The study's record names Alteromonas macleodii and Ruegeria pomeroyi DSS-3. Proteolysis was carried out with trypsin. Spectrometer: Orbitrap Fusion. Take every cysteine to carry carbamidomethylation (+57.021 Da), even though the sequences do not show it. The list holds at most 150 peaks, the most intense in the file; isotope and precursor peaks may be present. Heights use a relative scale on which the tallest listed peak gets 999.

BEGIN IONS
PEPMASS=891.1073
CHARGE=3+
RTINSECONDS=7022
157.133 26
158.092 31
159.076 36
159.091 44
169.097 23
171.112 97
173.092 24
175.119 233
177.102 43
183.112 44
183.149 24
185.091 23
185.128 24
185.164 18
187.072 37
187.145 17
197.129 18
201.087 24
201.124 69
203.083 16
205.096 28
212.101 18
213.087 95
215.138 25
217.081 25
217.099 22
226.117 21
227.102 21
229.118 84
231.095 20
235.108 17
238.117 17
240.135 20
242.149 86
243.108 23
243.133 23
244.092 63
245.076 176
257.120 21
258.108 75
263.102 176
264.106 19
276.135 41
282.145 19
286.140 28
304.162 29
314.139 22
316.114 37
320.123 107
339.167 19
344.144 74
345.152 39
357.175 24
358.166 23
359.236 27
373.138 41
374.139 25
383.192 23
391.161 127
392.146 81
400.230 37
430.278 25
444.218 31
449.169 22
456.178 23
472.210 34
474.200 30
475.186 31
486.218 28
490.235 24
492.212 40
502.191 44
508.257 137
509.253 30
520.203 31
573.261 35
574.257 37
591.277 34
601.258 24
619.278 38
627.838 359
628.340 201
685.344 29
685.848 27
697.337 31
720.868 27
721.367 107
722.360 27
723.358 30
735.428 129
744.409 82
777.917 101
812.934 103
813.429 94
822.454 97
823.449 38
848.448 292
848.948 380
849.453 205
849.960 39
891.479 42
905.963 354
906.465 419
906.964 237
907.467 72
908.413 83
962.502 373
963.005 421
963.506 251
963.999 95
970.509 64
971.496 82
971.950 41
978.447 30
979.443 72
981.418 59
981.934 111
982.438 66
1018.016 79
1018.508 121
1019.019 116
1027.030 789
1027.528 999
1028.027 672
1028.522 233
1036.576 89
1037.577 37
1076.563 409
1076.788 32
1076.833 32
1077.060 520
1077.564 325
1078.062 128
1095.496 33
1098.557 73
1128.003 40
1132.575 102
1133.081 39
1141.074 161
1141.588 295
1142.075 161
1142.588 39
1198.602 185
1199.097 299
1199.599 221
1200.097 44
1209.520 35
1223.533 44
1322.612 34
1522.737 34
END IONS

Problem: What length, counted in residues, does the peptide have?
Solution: 24 residues long.

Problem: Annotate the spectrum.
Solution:
y1 175.119
y3 359.236
y6 744.409
y8 970.509
y9 1098.557
y10(2+) 627.838
y11(2+) 685.344
y12(2+) 720.868
y14(2+) 812.934
y15(2+) 848.448
y16(2+) 905.963
y17(2+) 962.502
y18(2+) 1027.030
y19(2+) 1076.563
y20(2+) 1141.074
y21(2+) 1198.602
b3 276.135
b4 391.161
b5 520.203
b6 619.278
y1-NH3 158.092
y18-H2O(2+) 1018.016
y18-NH3(2+) 1018.508
y20-NH3(2+) 1132.575
b5-H2O 502.191
b6-H2O 601.258
a5 492.212
a6 591.277
internal AL-CO 157.133
internal DA-CO 159.076
internal EA-CO 173.092
internal GF-CO 177.102
internal AL 185.128
internal DA 187.072
internal EA 201.087
internal EV-CO 201.124
internal GF 205.096
internal EI-CO 215.138
internal DE-CO 217.081
internal QP 226.117
internal PE 227.102
internal EV 229.118
internal FD-CO 235.108
internal EI 243.133
internal DE 245.076
internal DAA 258.108
internal FD 263.102
internal GFD 320.123
internal DEV 344.144
internal FDE 392.146
internal GFDE 449.169
imm W 159.091
internal FD 13C 264.106
y10(2+) 13C 628.340
y11(2+) 13C 685.848
y14(2+) 13C 813.429
y15(2+) 13C 848.948
y15(2+) 13C2 849.453
y15(2+) 13C3 849.960
y16(2+) 13C 906.465
y16(2+) 13C2 906.964
y16(2+) 13C3 907.467
y17(2+) 13C 963.005
y17(2+) 13C2 963.506
y17(2+) 13C3 963.999
y18(2+) 13C 1027.528
y18(2+) 13C2 1028.027
y18(2+) 13C3 1028.522
y19(2+) 13C 1077.060
y19(2+) 13C2 1077.564
y19(2+) 13C3 1078.062
y20-NH3(2+) 13C 1133.081
y21(2+) 13C 1199.097
y21(2+) 13C2 1199.599
y21(2+) 13C3 1200.097

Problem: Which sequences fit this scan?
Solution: AGFDEVEIDAALADRQPEAQWLAR, almost certain

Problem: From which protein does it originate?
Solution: Oxidoreductase probably involved in sulfite reduction (SPO2636, Q5LQ60, Ruegeria pomeroyi), residues 98 to 121.